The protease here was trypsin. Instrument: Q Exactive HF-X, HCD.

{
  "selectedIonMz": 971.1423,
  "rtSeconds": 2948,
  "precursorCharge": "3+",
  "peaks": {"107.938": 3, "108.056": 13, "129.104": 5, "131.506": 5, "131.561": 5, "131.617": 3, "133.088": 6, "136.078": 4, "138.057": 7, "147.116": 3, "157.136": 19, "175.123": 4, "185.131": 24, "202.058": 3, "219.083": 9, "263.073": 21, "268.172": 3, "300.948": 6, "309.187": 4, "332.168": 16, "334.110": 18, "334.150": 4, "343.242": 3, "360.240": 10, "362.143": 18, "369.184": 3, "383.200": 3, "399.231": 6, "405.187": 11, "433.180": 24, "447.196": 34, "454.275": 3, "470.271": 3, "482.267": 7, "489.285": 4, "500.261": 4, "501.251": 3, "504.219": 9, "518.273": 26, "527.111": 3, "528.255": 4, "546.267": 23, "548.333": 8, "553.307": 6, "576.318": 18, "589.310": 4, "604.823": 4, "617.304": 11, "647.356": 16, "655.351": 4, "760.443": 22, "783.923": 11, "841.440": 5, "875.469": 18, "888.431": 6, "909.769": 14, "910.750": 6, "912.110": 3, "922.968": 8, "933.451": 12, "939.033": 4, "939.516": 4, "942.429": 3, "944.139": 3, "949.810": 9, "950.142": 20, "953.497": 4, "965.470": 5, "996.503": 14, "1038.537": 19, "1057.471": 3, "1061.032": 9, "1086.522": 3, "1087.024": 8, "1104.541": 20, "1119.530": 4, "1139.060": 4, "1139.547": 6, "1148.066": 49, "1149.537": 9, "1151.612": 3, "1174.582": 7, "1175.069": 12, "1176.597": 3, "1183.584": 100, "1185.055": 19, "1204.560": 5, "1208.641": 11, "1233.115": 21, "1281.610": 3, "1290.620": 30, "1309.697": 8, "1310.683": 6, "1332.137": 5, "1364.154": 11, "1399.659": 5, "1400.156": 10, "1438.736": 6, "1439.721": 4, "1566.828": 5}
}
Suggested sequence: IAM[+15.9949]DVASSEFYDKETGLYDLASEGRK 99%
Modifications: oxidation on M3; Formula: C126H195N31O46S; Intensity explained: 79%; Backbone bonds with an ion: 24 of 25; From protein: Enolase (eno, A0A2R7ZY60); Protein positions: 239-264; Order not shown by the fragments: G24-R25
Matched peaks: y_1 at 147.116 | y_3 at 360.240 | y_4 at 489.285 | y_5 at 576.318 | y_6 at 647.356 | y_7 at 760.443 | y_8 at 875.469 | y_9 at 1038.537 | y_10 at 1151.612 | y_11 at 1208.641 | y_11++ at 604.823 | y_12 at 1309.697 | y_12++ at 655.351 | y_13 at 1438.736 | y_14 at 1566.828 | y_14++ at 783.923 | y_15++ at 841.440 | y_16++ at 922.968 | y_17++ at 996.503 | y_18++ at 1061.032 | y_19++ at 1104.541 | y_20++ at 1148.066 | y_21++ at 1183.584 | y_22++ at 1233.115 | y_23++ at 1290.620 | y_24++ at 1364.154 | y_24+++ at 909.769 | y_25++ at 1399.659 | y_25+++ at 933.451 | b_2 at 185.131 | b_3 at 332.168 | b_4 at 447.196 | b_5 at 546.267 | b_6 at 617.304 | y_1-H2O at 129.104 | y_20-H2O++ at 1139.060 | y_20-NH3++ at 1139.547 | y_21-H2O++ at 1174.582 | y_21-NH3++ at 1175.069 | y_23-H2O++ at 1281.610 | y_24-CH4SO++ at 1332.137 | b_3-CH4SO at 268.172 | b_4-CH4SO at 383.200 | b_5-CH4SO at 482.267 | b_5-H2O at 528.255 | b_6-CH4SO at 553.307 | a_2 at 157.136 | a_5 at 518.273 | a_6 at 589.310 | parent-CH4SO+++ at 949.810 | parent-NH3+++ at 965.470 | internal AM[+15.9949] at 219.083 | internal M[+15.9949]D at 263.073 | internal AM[+15.9949]D at 334.110 | internal M[+15.9949]DV at 362.143 | internal AM[+15.9949]DV at 433.180 | Imm-Y at 136.078 | parent-CH4SO+++ iso1 at 950.142 | y_25++ iso1 at 1400.156